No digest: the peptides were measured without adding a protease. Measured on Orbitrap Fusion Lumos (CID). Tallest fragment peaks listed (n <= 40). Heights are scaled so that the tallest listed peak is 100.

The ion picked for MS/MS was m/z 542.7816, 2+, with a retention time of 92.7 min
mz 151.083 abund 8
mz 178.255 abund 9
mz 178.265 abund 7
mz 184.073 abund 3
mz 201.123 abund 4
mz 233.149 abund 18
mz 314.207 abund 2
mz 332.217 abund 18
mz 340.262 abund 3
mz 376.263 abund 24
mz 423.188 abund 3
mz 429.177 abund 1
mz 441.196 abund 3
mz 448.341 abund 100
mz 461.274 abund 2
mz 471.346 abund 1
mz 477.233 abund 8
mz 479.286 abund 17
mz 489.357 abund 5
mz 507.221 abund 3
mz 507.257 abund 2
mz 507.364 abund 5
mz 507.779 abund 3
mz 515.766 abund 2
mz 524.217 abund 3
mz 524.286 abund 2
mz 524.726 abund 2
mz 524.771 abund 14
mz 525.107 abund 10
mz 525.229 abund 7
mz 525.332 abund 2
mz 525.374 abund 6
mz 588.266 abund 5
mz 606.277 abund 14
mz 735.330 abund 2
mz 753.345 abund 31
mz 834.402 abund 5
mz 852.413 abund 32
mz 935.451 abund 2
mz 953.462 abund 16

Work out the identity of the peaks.
233.15 (y2 +TL); 332.22 (y3 +V); 479.29 (y4 +F); 606.28 (b5); 753.35 (b6 +F); 852.41 (b7 +V); 953.46 (b8 +T); 314.21 (y3-H2O); 461.27 (y4-H2O); 441.20 (b4-H2O); 588.27 (b5-H2O); 735.33 (b6-H2O); 834.40 (b7-H2O); 935.45 (b8-H2O); 201.12 (a2); 477.23 (int(VTEF))

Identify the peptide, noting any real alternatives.
1) EVTEFFVTL (almost certain, 99%)

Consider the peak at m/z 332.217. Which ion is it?
The ion y3 gives the peak at m/z 332.217; it corresponds to the last 3 residues (VTL), charge 1+.

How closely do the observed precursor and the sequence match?
A theoretical m/z of 542.7817 puts the error at -0.2 ppm.

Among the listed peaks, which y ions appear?
y2, y3 and y4.